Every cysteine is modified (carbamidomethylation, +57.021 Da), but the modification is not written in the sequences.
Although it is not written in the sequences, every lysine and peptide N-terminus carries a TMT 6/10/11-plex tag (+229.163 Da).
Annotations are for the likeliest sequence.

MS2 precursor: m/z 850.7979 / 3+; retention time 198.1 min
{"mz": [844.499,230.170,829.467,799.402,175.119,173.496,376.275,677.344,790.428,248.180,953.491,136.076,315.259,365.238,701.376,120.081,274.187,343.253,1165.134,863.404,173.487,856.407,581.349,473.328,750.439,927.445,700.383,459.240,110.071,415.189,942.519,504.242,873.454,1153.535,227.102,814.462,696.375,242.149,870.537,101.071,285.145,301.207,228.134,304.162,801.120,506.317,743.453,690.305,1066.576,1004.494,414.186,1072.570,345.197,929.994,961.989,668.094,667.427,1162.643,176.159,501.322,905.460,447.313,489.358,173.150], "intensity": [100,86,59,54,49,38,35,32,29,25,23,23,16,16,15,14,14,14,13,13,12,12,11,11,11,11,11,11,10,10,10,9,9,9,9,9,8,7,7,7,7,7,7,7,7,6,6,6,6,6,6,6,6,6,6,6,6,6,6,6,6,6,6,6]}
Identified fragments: 175.119 = y1, 870.537 = y7, 1162.643 = y9, 844.499 = y12++, 343.253 = b1, 863.404 = b5, 961.989 = b12++, 799.402 = b5-CH4SO, 315.259 = a1, 829.467 = parent-CH4SO+++, 101.071 = immonium Q, 136.076 = immonium Y, 230.170 = tag ion
Sequence: LM(ox)EEDPAKYEELLQVIR [high, 90%]
Modifications: oxidation on M2
Molecular formula: C108[13C]8H190N24[15N]2O35S
Theoretical neutral mass: 2549.3817 Da
Cleavages seen: 6 of 16
Precursor neutral mass: 2549.372 Da
Residues whose order the peaks leave open: M2-D5, P6-K8, Y9-E10, E11-L12, L13-I16

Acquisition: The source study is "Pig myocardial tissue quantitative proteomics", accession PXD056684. Sample organism: Sus scrofa domesticus. Proteolysis: trypsin. The mass spectrometer used was Orbitrap Fusion, with HCD as the fragmentation method.